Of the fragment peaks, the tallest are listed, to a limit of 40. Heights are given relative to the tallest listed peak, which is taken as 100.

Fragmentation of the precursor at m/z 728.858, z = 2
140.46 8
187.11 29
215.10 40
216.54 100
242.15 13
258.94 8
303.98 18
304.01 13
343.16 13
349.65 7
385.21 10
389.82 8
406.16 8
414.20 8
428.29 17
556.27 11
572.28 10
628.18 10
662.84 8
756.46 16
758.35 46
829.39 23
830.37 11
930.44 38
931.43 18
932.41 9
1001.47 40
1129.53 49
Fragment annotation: 1129.53 -> y11; 758.35 -> y6; 1001.47 -> y9; 215.10 -> b2; 930.44 -> y8; 187.11 -> a2; 829.39 -> y7; 242.15 -> internal-IGA; 556.27 -> y11-H2O^2; 385.21 -> b4; 572.28 -> y4
Best match: DVIGAATAGEAYYR
How sure: high, 99%
Calculated mass: 1455.6994 Da; Bond coverage: 8 of 13; Protein match: Uncharacterized protein cngb1a isoform X1 (cngb1a, A0A8M3AS70); Residues: 961-974; Organism: Danio rerio; Observed mass: 1455.701 Da; Order not shown by the fragments: D1-V2, G9-E10, A11-R14

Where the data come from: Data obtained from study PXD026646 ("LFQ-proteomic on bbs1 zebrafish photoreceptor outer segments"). Sample organism: Danio rerio. Digestion was done with trypsin. Mass spectrometer Q Exactive HF, fragmentation HCD.